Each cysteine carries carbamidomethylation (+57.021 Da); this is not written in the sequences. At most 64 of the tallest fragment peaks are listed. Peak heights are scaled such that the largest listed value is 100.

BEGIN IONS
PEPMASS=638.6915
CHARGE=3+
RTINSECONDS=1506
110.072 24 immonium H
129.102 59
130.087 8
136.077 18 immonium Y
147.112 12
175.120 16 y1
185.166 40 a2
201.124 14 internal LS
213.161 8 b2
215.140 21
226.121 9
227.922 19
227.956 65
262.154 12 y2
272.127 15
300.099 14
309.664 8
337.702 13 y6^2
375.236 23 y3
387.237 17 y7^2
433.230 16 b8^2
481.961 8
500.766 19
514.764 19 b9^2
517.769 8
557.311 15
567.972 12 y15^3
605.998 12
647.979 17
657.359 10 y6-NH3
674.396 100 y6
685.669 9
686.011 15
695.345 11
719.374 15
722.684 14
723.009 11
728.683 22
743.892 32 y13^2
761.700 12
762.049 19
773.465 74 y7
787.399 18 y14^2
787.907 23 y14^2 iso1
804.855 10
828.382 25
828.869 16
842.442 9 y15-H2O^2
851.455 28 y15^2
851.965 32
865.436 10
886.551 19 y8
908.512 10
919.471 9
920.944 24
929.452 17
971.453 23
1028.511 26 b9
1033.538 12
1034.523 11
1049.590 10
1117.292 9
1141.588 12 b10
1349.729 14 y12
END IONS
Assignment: VLKSHGQDYLVGNKLSR [near certain]
PTMs: none
Calculated monoisotopic mass: 1913.0483 Da
Explained intensity: 48%
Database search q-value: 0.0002
Protein match: Glutathione S-transferase (LOC101714852, G5BC72)
Location: 139-155
Stretches of unproven order: V1-L2, G6-D8, G12-K14

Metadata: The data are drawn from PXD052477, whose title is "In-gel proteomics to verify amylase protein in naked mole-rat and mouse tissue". Species listed for the study: Mus musculus and Heterocephalus glaber. The sample: extract: in-gel tryptic digest. The proteins had been digested by trypsin. The fragmentation method was HCD, and the measurements were made on Orbitrap Exploris 480.